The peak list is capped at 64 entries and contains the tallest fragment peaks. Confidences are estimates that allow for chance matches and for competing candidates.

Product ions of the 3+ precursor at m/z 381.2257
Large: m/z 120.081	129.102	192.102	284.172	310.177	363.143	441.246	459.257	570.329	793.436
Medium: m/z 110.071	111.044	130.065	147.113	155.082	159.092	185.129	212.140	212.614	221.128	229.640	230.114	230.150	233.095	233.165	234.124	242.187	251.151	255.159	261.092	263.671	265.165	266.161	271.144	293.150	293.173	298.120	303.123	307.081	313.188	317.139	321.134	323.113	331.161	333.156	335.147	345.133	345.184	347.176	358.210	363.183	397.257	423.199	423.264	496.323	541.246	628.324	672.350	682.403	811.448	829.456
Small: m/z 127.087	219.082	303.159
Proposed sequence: KTQTIFLKY (confidence 99%)
Mods: none
Monoisotopic mass: 1140.6543 Da
Bond coverage: 6 of 8
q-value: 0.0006
Protein match: Myoferlin (MYOF, Q9NZM1)
Taxon: Homo sapiens
Neutral mass: 1140.655 Da
Residues the ladder does not order: K1-T2, K8-Y9
Peaks accounted for:
  120.081 imm F
  212.140 b2-H2O
  221.128 b4-H2O²⁺
  230.150 b2
  293.150 y2-NH3
  310.177 y2
  331.161 TQT internal
  358.210 b3
  423.264 y3
  441.246 b4-H2O
  459.257 b4
  570.329 y4
Likely also present: EAMEWVIHK (3+, m/z 381.53): y1 147.113, y2 284.172, y3 397.257, y4 496.323, y5 682.403, y6 811.448

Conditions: The sample under study is from Homo sapiens. No protease was used to prepare these peptides. Mass spectrometer used: Orbitrap Ascend.